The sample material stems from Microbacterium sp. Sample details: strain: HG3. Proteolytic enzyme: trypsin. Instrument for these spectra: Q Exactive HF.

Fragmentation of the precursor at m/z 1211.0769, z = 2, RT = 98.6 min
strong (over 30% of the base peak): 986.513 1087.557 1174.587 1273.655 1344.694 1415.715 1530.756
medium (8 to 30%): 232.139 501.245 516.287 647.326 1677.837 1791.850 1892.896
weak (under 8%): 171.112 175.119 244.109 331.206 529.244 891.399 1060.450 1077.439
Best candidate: VADGWTNFDAAVSTPELMGQVGR
Match confidence: almost certain, 99%
Modifications: none; Formula: C105H161N29O35S; Calculated monoisotopic mass: 2420.1431 Da; Intensity explained: 99%; Backbone bonds with an ion: 16 of 22; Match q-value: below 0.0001; Protein: 50S ribosomal protein L1 (rplA, A0ACD4B4H9)
Explained peaks: 1174.587 = y11; 986.513 = y9; 1273.655 = y12; 1415.715 = y14; 1344.694 = y13; 1530.756 = y15; 1087.557 = y10; 1677.837 = y16; 516.287 = y5; 1791.850 = y17; 1892.896 = y18; 501.245 = a5; 232.139 = y2; 647.326 = y6; 1060.450 = b10-NH3; 175.119 = y1; 244.109 = int(GW); 891.399 = b8; 529.244 = b5; 331.206 = y3; 171.112 = b2